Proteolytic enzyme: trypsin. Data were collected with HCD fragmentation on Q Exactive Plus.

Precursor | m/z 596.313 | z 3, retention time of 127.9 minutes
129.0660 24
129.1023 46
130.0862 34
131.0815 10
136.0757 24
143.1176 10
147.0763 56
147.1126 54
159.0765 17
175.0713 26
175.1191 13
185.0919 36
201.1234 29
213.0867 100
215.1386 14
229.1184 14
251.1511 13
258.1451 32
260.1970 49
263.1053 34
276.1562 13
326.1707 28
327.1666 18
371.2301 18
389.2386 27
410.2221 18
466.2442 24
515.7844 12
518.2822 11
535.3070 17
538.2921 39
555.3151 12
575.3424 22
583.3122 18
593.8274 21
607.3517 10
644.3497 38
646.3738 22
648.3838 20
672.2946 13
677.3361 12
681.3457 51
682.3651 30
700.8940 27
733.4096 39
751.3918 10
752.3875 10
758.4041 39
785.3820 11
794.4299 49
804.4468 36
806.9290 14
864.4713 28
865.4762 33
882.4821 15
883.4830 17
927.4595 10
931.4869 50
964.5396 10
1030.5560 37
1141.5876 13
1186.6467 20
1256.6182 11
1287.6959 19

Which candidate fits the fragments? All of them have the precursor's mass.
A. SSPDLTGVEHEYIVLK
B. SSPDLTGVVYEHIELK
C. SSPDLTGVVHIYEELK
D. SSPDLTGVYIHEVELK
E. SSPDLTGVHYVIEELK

It's C: SSPDLTGVVHIYEELK. Matched b and y ion counts: 12 for A, 15 for B, 18 for C, 13 for D and 14 for E.

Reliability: 99%
Ions assigned:
y1-H2O: 129.10
y1-NH3: 130.09
internal TG-CO: 131.08
imm Y: 136.08
a2: 147.08
y1: 147.11
internal TG: 159.08
b2: 175.07
internal SP: 185.09
internal DL-CO: 201.12
internal PD: 213.09
internal LT: 215.14
internal DL: 229.12
internal HI: 251.15
internal TGV: 258.15
y2: 260.20
internal PDL: 326.17
y3-H2O: 371.23
y3: 389.24
y7(2+): 466.24
y8(2+): 515.78
y4: 518.28
y14(3+): 538.29
internal PDLTGV: 583.31
y10(2+): 593.83
y11(2+): 644.35
y5: 681.35
y12(2+): 700.89
y13(2+): 758.40
y6: 794.43
y14(2+): 806.93
y7: 931.49
y8: 1030.56
y10: 1186.65
y11: 1287.70
Probable second peptide in the scan: INIHGIFSVASASVIEK, 3+, precursor 595.67. Ions: y2 276.16, y5 575.34, y6 646.37, b6 648.38, y7 733.41, y8 804.45, b8 882.48